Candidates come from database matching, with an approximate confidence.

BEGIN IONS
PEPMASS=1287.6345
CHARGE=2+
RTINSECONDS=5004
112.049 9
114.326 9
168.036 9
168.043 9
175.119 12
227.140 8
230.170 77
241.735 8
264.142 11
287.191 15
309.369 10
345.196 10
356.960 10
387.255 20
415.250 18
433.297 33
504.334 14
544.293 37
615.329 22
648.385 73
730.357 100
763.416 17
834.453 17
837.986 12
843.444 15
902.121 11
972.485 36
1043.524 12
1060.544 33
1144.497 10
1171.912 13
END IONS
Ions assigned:
m/z 433.297: y(2)+
m/z 504.334: y(3)+
m/z 648.385: y(5)+
m/z 763.416: y(6)+
m/z 834.453: y(7)+
m/z 1060.544: y(9)+
m/z 287.191: b(1)+
m/z 415.250: b(2)+
m/z 544.293: b(3)+
m/z 615.329: b(4)+
m/z 730.357: b(5)+
m/z 843.444: b(6)+
m/z 972.485: b(7)+
m/z 1043.524: b(8)+
m/z 387.255: a(2)+
m/z 230.170: intact tag
Possible sequences:
1. [TMT6plex]-GQEADLEAGGEEVPEAN[Deamidated]GSAGK[TMT6plex]	near certain, 99%
Mods: a TMT 6/10/11-plex tag on the N-terminus, deamidation on N17 and a TMT 6/10/11-plex tag on K22 | Formula: C101[13C]8H174N26[15N]2O43 | Cleavages seen: 14 of 21 | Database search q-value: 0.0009 | Species: Homo sapiens | Order not fixed by the main ion series: G9-V13, P14-E15, G18-S19, G21-K22

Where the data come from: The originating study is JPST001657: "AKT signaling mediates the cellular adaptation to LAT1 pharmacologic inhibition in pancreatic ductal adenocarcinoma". The sample originates from Homo sapiens. The sample: strain: MIA PaCa-2; material: cells. For digestion, trypsin was used. MS instrument: Q Exactive.